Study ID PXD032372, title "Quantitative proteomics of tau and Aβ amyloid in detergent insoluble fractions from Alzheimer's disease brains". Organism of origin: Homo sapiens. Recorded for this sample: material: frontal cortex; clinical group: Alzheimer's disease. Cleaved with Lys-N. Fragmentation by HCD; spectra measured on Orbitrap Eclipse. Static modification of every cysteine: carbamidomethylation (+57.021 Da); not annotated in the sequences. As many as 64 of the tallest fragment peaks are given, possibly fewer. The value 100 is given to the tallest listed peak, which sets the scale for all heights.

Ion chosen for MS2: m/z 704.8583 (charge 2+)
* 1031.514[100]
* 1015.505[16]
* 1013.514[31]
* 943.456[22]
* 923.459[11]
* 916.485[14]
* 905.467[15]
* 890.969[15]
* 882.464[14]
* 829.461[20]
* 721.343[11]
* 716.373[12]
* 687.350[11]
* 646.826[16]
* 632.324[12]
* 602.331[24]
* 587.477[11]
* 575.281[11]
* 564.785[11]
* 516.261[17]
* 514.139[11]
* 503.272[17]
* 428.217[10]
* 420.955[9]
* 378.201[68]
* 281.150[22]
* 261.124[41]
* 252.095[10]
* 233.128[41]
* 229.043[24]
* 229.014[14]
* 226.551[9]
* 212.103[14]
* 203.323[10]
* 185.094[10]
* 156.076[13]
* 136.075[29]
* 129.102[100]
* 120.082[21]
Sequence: KKMDVGGLSDPYV, probability 0.99
Molecular formula: C62H101N15O20S
Error: -3.4 ppm
Bonds covered: 7 of 12
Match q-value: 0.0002
Assigned peaks: 281.150 (y2) | 378.201 (y3) | 503.272 (b4) | 602.331 (b5) | 716.373 (b7) | 829.461 (b8) | 916.485 (b9) | 1031.514 (b10) | 516.261 (b10(2+)) | 564.785 (b11(2+)) | 1013.514 (b10-H2O) | 233.128 (int(PY-CO)) | 261.124 (int(PY)) | 136.075 (immonium Y)